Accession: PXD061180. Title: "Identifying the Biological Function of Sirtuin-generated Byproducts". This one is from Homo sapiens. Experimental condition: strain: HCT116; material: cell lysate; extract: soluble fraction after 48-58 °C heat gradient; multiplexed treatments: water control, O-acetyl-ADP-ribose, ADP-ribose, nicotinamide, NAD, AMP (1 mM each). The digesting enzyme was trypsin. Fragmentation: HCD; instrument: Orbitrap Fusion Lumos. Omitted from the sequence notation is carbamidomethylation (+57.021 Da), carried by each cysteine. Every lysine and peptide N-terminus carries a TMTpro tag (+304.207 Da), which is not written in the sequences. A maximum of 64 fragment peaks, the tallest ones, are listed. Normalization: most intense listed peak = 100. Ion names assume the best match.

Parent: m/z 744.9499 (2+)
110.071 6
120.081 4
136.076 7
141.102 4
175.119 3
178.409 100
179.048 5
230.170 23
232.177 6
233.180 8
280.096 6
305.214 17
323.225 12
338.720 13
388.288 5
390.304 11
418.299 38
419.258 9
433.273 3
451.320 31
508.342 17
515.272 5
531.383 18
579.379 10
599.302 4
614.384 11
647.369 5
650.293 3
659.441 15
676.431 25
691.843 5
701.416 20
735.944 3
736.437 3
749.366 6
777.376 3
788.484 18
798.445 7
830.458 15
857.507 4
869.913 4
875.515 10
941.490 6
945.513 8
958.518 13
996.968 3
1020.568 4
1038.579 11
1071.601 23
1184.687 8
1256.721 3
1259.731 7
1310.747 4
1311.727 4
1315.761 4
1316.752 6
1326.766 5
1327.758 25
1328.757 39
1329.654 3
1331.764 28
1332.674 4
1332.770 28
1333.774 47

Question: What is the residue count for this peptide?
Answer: A total of 7 residues.

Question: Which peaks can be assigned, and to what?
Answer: 451.32 is y1, 614.38 is y2, 701.42 is y3, 830.46 is y4, 958.52 is y5, 1071.60 is y6, 418.30 is b1, 531.38 is b2, 659.44 is b3, 788.48 is b4, 875.52 is b5, 1038.58 is b6, 941.49 is y5-17, 857.51 is b5-18, 1020.57 is b6-18, 390.30 is a1, 735.94 is precursor-18^2, 736.44 is precursor-17^2, 136.08 is imm(Y), 305.21 is tag ion

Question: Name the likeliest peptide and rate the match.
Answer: LLQESYK 99%